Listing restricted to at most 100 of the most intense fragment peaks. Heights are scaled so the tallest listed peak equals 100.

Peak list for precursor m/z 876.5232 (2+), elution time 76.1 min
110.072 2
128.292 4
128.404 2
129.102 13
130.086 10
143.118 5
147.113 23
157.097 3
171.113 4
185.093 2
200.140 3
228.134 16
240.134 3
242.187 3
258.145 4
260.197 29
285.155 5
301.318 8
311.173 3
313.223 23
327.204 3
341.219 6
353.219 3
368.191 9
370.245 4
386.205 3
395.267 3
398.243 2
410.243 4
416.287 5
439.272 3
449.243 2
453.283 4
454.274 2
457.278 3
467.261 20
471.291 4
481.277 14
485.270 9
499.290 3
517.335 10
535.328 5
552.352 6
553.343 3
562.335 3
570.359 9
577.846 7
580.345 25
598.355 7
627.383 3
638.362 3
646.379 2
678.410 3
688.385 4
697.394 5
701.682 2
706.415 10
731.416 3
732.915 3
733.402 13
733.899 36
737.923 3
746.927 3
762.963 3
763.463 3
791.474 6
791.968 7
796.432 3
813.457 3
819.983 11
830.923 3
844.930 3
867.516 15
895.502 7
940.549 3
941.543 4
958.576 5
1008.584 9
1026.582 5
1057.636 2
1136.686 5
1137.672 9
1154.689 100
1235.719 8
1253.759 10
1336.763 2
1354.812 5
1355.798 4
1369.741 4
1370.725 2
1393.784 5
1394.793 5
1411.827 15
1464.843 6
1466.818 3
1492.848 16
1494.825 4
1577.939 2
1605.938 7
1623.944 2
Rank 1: IGGIGTVPVGRVETGVLK
Chance of being right: 99%
PTMs: none | Chemical formula: C78H138N22O23 | Monoisotopic mass: 1751.0305 Da | Precursor mass error: +0.8 ppm | Intensity explained: 69% | Backbone bonds with an ion: 15 of 17 | Protein's organism: Mus musculus
Assignments:
- y1-H2O, 129.102
- y1-NH3, 130.086
- a2, 143.118
- y1, 147.113
- int VG, 157.097
- b2, 171.113
- a3, 200.140
- b3, 228.134
- int GTV-H2O, 240.134
- y2-H2O, 242.187
- int GTV, 258.145
- y2, 260.197
- int GGIG, 285.155
- a4, 313.223
- b4, 341.219
- int VPVG, 353.219
- a5, 370.245
- b5, 398.243
- y4, 416.287
- a6, 471.291
- b6-H2O, 481.277
- b6, 499.290
- y5, 517.335
- a7, 570.359
- y11++, 577.846
- b7-H2O, 580.345
- b7, 598.355
- y12++, 627.383
- int PVGRVE, 638.362
- y6, 646.379
- b15-H2O++, 688.385
- b15++, 697.394
- y14++, 706.415
- b16-H2O++, 737.923
- b16++, 746.927
- y15++, 762.963
- y15++ 13C, 763.463
- y16++, 791.474
- y17++, 819.983
- precursor-H2O++, 867.516
- y9-H2O, 940.549
- y9-NH3, 941.543
- y9, 958.576
- y10, 1057.636
- y11-H2O, 1136.686
- y11-NH3, 1137.672
- y11, 1154.689
- b13, 1235.719
- y12, 1253.759
- b14, 1336.763
- y13, 1354.812
- b15, 1393.784
- y14-NH3, 1394.793
- y14, 1411.827
- b16, 1492.848
- a17, 1577.939
- b17, 1605.938

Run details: The sample was taken from Mus musculus. Proteins were subjected to digestion with trypsin. Fragmentation: HCD; instrument: Q Exactive HF.